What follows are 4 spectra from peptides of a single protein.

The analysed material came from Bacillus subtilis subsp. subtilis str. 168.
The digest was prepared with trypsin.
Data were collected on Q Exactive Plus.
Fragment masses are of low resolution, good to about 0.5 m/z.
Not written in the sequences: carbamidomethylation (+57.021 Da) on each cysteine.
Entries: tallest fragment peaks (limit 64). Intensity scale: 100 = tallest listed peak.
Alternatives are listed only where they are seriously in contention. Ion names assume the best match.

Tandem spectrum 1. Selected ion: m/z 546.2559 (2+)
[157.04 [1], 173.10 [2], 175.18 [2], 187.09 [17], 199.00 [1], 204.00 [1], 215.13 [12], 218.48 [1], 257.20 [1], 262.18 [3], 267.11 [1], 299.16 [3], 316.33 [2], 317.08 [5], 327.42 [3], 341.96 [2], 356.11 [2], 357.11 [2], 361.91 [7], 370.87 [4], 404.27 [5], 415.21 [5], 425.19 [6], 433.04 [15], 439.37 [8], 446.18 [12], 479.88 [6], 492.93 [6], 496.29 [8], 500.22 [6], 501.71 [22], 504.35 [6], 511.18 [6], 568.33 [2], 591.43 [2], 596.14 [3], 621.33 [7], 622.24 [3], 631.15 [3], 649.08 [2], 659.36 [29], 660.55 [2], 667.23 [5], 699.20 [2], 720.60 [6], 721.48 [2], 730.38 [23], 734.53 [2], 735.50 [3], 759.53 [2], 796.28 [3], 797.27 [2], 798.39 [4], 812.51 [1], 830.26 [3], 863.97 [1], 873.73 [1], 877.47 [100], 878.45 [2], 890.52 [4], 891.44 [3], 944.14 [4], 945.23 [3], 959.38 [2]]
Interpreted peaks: {"262.18": "y2 +DK", "425.19": "y3 +Y", "496.29": "y4 +A", "659.36": "y5 +Y", "730.38": "y6 +A", "877.47": "y7 +F", "439.37": "y7++", "215.13": "b2 +DV", "433.04": "b4 +FA", "667.23": "b6 +YA", "830.26": "b7 +Y", "415.21": "b4-H2O", "187.09": "a2", "568.33": "a5", "660.55": "y5 iso1", "878.45": "y7 iso1"}
Plausible peptides:
1. DVFAYAYDK (confidence 99%)

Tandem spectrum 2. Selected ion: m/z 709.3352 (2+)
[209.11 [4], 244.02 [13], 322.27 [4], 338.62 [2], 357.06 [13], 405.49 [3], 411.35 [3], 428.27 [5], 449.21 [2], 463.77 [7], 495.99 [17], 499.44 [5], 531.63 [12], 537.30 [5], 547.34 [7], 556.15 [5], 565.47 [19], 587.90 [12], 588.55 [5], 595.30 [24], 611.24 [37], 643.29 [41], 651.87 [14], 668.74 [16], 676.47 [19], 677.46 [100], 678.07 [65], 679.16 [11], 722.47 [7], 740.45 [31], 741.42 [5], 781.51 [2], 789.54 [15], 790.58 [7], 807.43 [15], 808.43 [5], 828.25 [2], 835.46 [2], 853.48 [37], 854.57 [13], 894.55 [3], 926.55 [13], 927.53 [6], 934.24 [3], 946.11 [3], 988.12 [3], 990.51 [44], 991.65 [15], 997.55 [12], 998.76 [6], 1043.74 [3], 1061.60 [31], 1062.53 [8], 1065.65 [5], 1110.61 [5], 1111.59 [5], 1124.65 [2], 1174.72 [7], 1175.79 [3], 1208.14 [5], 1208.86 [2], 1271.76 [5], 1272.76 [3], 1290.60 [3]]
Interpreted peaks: {"611.24": "y5", "740.45": "y6 +E", "853.48": "y7 +I", "990.51": "y8 +H", "495.99": "y8++", "1061.60": "y9 +A", "531.63": "y9++", "1174.72": "y10 +I", "587.90": "y10++", "651.87": "y11++ +Q", "244.02": "b2 +DQ", "357.06": "b3 +I", "428.27": "b4 +A", "565.47": "b5 +H", "807.43": "b7 +IE", "894.55": "b8 +S", "1271.76": "b11 +TM(ox)E", "722.47": "y6-H2O", "835.46": "y7-H2O", "411.35": "b4-NH3", "547.34": "b5-H2O", "789.54": "b7-H2O", "1124.65": "b10-H2O", "537.30": "a5", "741.42": "y6 iso1", "790.58": "b7-H2O iso1", "808.43": "b7 iso1", "854.57": "y7 iso1", "991.65": "y8 iso1", "1062.53": "y9 iso1", "1175.79": "y10 iso1", "1272.76": "b11 iso1"}
Plausible peptides:
1. DQIAHIESTM(ox)EK (confidence 99%)

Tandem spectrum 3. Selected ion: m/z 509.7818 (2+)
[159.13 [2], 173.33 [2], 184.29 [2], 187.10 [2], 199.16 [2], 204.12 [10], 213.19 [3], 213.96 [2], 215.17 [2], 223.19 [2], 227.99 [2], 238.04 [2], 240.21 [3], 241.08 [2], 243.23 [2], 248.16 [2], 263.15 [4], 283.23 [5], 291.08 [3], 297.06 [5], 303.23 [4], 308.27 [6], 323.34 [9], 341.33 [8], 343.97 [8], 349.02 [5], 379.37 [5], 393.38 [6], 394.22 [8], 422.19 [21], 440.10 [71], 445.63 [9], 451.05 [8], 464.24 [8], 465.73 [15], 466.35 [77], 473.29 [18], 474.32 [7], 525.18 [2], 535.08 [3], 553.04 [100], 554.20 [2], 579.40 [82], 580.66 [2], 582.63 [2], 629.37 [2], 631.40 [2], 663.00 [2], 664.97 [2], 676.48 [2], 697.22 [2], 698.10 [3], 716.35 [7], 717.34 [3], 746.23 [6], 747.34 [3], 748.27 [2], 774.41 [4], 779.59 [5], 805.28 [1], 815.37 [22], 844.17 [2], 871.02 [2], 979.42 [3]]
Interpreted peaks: {"204.12": "y2 +GK", "303.23": "y3 +V", "466.35": "y4 +Y", "579.40": "y5 +I", "779.59": "y7 +TV", "240.21": "b2 +(pyro)-QQ", "341.33": "b3 +T", "440.10": "b4 +V", "553.04": "b5 +I", "716.35": "b6 +Y", "815.37": "b7 +V", "223.19": "b2-NH3", "323.34": "b3-H2O", "422.19": "b4-H2O", "554.20": "b5 iso1", "717.34": "b6 iso1"}
Plausible peptides:
1. (pyro)-QQTVIYVGK (confidence 99%)

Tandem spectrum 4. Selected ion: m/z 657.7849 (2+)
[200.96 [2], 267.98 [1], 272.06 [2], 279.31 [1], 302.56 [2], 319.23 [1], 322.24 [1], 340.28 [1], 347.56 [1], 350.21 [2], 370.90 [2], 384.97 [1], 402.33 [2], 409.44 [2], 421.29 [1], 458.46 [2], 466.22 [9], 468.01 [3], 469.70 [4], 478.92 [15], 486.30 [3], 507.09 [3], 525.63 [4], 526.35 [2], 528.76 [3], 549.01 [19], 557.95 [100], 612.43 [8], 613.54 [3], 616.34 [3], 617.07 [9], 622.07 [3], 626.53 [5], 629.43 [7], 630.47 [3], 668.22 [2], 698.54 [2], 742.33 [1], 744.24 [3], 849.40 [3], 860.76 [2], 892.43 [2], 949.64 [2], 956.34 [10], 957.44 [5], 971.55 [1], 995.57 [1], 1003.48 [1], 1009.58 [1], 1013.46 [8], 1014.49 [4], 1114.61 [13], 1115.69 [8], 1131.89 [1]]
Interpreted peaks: {"466.22": "y4", "629.43": "y5 +Y", "744.24": "y6 +D", "956.34": "y8 +PD", "478.92": "y8++", "1013.46": "y9 +G", "1114.61": "y10 +T", "557.95": "y10++", "849.40": "b8", "612.43": "y5-NH3", "469.70": "y8-H2O++", "549.01": "y10-H2O++", "613.54": "y5-NH3 iso1", "630.47": "y5 iso1", "957.44": "y8 iso1", "1014.49": "y9 iso1", "1115.69": "y10 iso1"}
Plausible peptides:
1. TVTGPDDYGSM(ox)R (confidence 99%)

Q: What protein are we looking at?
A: UvrABC system protein C (uvrC, P14951).

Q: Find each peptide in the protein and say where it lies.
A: QQTVIYVGK (25-33), DQIAHIESTMEK (223-234), DVFAYAYDK (246-254), TVTGPDDYGSMR (418-429).

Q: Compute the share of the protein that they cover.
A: 7% of the protein: 42 of 590 residues.